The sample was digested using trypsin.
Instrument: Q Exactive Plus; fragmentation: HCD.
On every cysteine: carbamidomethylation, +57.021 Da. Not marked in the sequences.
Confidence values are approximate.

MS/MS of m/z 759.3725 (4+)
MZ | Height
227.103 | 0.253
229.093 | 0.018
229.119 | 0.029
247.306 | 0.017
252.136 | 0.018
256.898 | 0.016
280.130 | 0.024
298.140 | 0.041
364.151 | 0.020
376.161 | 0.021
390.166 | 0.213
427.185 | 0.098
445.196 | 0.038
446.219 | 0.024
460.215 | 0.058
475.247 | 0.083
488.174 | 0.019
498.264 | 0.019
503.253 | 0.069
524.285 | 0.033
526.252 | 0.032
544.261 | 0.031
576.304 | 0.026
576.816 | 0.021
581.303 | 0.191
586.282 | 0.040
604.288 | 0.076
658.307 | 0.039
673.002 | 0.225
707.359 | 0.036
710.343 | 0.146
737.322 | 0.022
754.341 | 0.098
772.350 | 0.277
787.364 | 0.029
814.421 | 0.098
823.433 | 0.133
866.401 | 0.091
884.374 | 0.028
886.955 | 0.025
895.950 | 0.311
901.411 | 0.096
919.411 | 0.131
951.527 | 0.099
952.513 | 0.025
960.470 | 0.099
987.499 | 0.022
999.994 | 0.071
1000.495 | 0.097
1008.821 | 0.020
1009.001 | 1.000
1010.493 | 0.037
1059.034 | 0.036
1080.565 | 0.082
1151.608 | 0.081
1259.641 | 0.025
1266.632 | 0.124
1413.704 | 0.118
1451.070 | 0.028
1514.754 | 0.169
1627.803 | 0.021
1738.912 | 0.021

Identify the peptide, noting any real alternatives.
{"ESVEVNNFVPEYLTFDAEKLEGTFTR": 0.99}

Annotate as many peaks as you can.
mz,ion
227.103,int. PE
229.093,int. NN
229.119,int. VE
298.140,b3-H2O
364.151,int. TFD
376.161,int. NNF
390.166,int. PEY
427.185,b4-H2O
445.196,b4
503.253,int. PEYL
524.285,y4
526.252,b5-H2O
544.261,b5
576.304,y10^2
581.303,y5
658.307,b6
673.002,y17^3
707.359,y12^2
710.343,y6
754.341,b7-H2O
772.350,b7
814.421,y14^2
823.433,y7
886.955,y15-H2O^2
895.950,y15^2
901.411,b8-H2O
919.411,b8
951.527,y8
960.470,y16^2
999.994,y17-H2O^2
1000.495,y17-NH3^2
1009.001,y17^2
1080.565,y9
1151.608,y10
1266.632,y11
1413.704,y12
1514.754,y13

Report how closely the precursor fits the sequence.
Against the calculated m/z of 759.3725, the error is 0.0 ppm.